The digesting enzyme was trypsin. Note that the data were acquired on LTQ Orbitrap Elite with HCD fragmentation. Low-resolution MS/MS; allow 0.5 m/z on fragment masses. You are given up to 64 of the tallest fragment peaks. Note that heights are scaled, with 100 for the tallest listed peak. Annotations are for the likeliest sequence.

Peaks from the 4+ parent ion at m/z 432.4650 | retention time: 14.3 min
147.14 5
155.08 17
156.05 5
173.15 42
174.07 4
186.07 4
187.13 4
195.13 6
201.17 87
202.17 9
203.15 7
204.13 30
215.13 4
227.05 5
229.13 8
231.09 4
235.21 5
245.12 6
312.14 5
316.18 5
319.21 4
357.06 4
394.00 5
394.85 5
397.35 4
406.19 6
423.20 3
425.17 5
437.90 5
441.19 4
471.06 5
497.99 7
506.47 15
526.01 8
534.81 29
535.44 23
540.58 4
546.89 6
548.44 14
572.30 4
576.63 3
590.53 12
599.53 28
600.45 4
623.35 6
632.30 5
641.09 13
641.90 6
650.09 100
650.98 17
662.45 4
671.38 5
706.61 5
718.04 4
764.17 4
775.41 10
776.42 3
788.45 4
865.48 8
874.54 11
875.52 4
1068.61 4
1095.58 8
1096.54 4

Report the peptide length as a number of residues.
Residues: 16.

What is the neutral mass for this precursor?
Evaluating 4 × (m/z − 1.00728) gives 1725.831 Da.

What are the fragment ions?
  147.14 y1
  173.15 a2
  201.17 b2
  204.13 y2
  316.18 b3
  319.21 y3
  406.19 y4
  437.90 y8++
  506.47 y9++
  534.81 y10++
  590.53 y11-H2O++
  599.53 y11++
  650.09 y12++
  706.61 y13++
  775.41 y7
  776.42 y7 M+1
  874.54 y8
  875.52 y8 M+1
  1068.61 y10

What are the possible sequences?
AEDITEGHVNRVSDGK
Posterior probability: 0.99

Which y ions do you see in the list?
y1, y2, y3, y4, y7, y8, y9, y10, y11, y12 and y13.

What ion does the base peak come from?
That's y12++ at m/z 650.09, in other words the last 12 residues (TEGHVNRVSDGK), charge 2+.

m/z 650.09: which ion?
m/z 650.09 is due to y12++, that is, the last 12 residues (TEGHVNRVSDGK), charge 2+.

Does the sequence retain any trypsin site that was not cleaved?
The number of missed sites is 1: after R11.